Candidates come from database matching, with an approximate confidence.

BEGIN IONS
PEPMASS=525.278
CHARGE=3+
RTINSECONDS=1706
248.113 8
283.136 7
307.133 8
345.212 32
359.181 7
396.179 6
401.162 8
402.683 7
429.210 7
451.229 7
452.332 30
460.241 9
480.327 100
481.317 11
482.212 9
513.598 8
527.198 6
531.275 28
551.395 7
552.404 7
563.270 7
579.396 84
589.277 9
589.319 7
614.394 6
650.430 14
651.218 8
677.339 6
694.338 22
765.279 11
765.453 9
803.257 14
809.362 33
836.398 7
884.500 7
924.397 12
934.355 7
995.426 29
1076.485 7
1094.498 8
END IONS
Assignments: 345.212: y3; 460.241: y4; 531.275: y5; 694.338: y6; 809.362: y7; 924.397: y8; 995.426: y9; 1094.498: y10; 480.327: b4; 579.396: b5; 650.430: b6; 765.453: b7; 396.179: y7-18^2+; 1076.485: y10-18; 452.332: a4; 401.162: internal VADD
Suggested sequence: RIPIVADDYADPTK
Match probability: 99%
PTMs: none
Elemental formula: C70H112N18O23
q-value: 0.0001
Protein: Valine--tRNA ligase (valS, Q9A8N3)
Species: Caulobacter vibrioides
Stretches of unproven order: R1-I4, P12-K14

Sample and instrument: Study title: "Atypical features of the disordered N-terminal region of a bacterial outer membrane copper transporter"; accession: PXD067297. The sample was obtained from Caulobacter vibrioides NA1000. Sample conditions: strain: NA1000; medium: PYE. The protein sample was treated with trypsin for digestion. The measurements were made on timsTOF Pro.